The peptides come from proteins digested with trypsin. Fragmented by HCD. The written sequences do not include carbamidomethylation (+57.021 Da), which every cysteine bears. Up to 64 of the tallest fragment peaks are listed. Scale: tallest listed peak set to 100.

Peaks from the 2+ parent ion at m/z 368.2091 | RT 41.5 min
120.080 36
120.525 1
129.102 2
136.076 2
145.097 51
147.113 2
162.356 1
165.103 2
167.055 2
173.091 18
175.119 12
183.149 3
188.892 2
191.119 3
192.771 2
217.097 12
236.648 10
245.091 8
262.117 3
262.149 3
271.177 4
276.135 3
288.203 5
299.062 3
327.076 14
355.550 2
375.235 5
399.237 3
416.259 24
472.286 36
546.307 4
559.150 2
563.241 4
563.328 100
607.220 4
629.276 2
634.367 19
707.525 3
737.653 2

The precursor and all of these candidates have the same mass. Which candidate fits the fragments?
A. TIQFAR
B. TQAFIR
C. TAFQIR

Answer: C
Per candidate, the matched b and y ions number 2 for A, 3 for B and 6 for C.

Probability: 0.99
Assigned peaks:
* 563.328 = y4
* 145.097 = a2
* 120.080 = Imm-F
* 416.259 = y3
* 634.367 = y5
* 173.091 = b2
* 175.119 = y1
* 288.203 = y2
* 271.177 = y2-NH3
* 546.307 = y4-NH3
* 276.135 = int FQ
* 399.237 = y3-NH3